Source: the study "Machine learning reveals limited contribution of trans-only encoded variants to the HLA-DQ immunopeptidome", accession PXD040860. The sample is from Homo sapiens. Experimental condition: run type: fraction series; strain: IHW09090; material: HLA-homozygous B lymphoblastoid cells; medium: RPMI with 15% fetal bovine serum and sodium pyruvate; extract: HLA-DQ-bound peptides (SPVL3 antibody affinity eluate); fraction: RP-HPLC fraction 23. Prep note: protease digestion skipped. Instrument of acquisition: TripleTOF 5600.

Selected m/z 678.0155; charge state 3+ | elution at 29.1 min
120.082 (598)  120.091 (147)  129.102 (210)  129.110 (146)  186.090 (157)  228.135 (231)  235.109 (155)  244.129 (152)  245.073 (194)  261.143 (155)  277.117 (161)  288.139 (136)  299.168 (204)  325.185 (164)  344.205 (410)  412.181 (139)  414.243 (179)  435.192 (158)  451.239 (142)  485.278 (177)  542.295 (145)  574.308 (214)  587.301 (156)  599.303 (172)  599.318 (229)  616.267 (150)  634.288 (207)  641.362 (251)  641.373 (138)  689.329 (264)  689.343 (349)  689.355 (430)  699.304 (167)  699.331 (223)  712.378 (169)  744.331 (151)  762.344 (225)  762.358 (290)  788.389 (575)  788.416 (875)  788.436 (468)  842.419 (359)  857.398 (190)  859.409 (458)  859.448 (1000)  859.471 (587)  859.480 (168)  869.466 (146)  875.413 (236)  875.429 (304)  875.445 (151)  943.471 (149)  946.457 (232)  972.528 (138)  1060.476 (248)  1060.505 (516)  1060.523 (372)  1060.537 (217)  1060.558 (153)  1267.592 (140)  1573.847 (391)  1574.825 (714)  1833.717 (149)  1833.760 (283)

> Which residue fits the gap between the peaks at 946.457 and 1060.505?
For a gap of 114.048, the match is asparagine (N), with residue mass 114.043.

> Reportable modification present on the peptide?
No modification to report.

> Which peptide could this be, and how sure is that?
ASFEAQGALANIAVDKANLE 0.99

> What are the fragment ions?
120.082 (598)[imm F]  120.091 (147)[?]  129.102 (210)[?]  129.110 (146)[?]  186.090 (157)[?]  228.135 (231)[?]  235.109 (155)[?]  244.129 (152)[?]  245.073 (194)[?]  261.143 (155)[y2]  277.117 (161)[?]  288.139 (136)[b3-H2O]  299.168 (204)[?]  325.185 (164)[?]  344.205 (410)[?]  412.181 (139)[?]  414.243 (179)[?]  435.192 (158)[b4]  451.239 (142)[?]  485.278 (177)[?]  542.295 (145)[?]  574.308 (214)[?]  587.301 (156)[?]  599.303 (172)[?]  599.318 (229)[?]  616.267 (150)[b6-H2O]  634.288 (207)[b6]  641.362 (251)[?]  641.373 (138)[?]  689.329 (264)[?]  689.343 (349)[y6]  689.355 (430)[?]  699.304 (167)[?]  699.331 (223)[?]  712.378 (169)[?]  744.331 (151)[b8-H2O]  762.344 (225)[b8]  762.358 (290)[?]  788.389 (575)[?]  788.416 (875)[y7]  788.436 (468)[?]  842.419 (359)[y8-NH3]  857.398 (190)[?]  859.409 (458)[?]  859.448 (1000)[y8]  859.471 (587)[?]  859.480 (168)[?]  869.466 (146)[?]  875.413 (236)[?]  875.429 (304)[b9]  875.445 (151)[?]  943.471 (149)[?]  946.457 (232)[b10]  972.528 (138)[y9]  1060.476 (248)[?]  1060.505 (516)[b11]  1060.523 (372)[?]  1060.537 (217)[?]  1060.558 (153)[?]  1267.592 (140)[?]  1573.847 (391)[?]  1574.825 (714)[?]  1833.717 (149)[?]  1833.760 (283)[?]

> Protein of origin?
HLA class II histocompatibility antigen, DR alpha chain (HLA-DRA, P01903), residues 77 to 96.